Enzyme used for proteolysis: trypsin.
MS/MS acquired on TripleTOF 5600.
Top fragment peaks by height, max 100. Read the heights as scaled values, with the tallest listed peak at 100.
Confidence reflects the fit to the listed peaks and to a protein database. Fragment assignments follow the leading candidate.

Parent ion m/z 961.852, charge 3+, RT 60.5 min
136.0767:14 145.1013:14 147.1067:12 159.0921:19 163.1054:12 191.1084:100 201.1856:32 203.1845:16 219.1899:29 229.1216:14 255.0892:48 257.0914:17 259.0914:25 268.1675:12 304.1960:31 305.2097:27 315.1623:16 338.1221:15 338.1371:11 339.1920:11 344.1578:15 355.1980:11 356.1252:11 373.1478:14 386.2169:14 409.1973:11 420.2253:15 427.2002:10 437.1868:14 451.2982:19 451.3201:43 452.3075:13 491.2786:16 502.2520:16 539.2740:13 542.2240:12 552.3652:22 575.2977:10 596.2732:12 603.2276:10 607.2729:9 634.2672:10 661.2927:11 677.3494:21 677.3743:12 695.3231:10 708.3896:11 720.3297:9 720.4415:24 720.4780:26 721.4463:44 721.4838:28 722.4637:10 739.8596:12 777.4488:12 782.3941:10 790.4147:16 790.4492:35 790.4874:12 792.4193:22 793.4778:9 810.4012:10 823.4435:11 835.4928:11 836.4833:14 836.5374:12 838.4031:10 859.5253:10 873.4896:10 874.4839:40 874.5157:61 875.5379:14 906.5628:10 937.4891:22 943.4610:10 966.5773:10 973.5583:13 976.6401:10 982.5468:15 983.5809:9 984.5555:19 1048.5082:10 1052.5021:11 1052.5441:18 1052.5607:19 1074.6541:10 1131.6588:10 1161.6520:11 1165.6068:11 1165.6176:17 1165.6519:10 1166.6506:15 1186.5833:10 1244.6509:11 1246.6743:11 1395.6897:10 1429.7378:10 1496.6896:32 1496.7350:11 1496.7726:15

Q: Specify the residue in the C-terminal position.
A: That is lysine (K).

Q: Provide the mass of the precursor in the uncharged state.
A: Taking the proton mass 1.00728 off the m/z and then multiplying by 3 gives 2882.534 Da.

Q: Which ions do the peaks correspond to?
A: y1 at 451.3201, y3 at 777.4488, y4 at 874.4839, y5 at 973.5583, y7 at 1161.6520, b2 at 491.2786, b3 at 677.3494, b4 at 790.4492, b6 at 1052.5441, b7 at 1165.6176, b9 at 1395.6897, b10 at 1496.7350, imm. Y at 136.0767, imm. W at 159.0921

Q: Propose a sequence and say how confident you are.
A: (+304.21)-DAWIFDIDDTLLSTVPYYK(+304.21), probability 0.99

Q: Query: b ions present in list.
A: b2, b3, b4, b6, b7, b9 and b10.

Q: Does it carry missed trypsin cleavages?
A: No missed sites.

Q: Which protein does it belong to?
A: Acid phosphatase (Ahy_B09g098232, A0A444XQR4), residues 104 to 122.

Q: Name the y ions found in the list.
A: y1, y3, y4, y5 and y7.